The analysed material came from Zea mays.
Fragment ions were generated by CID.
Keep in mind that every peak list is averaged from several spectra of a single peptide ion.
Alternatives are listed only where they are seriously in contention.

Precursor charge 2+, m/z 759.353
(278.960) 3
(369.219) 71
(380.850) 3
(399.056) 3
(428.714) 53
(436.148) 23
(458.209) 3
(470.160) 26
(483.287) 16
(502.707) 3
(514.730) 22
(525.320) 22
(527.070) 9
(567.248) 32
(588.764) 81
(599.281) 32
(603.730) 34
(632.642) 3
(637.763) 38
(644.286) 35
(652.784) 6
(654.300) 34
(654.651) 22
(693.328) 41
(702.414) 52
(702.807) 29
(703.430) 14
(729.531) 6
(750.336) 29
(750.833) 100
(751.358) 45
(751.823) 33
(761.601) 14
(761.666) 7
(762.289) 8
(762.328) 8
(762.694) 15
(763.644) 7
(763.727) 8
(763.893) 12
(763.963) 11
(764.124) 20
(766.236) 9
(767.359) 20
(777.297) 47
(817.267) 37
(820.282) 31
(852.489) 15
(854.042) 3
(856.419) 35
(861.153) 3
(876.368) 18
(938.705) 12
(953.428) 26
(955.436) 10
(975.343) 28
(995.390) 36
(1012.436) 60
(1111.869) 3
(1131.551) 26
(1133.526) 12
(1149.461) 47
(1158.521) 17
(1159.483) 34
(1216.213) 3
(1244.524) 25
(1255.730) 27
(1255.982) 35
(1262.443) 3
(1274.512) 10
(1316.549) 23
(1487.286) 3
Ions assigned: y3 at 369.22, y4 at 525.32, y7 at 856.42, y7^2+ at 428.71, y9^2+ at 514.73, y11^2+ at 652.78, b7 at 777.30, b10 at 1149.46, y8-18 at 953.43, y10-17 at 1158.52, y11-17^2+ at 644.29, y12-18^2+ at 693.33, b9-18 at 975.34, p-18^2+ at 750.34, p-17^2+ at 750.83
Potential peptides:
1. NVEFGDDSERPPR (very strong)
Calculated monoisotopic mass: 1516.6906 Da | Share of listed intensity explained: 34% | Bonds covered: 6 of 12 | Residues the ladder does not order: N1-V2, E3-F4, G5-D6, S8-E9, P11-R13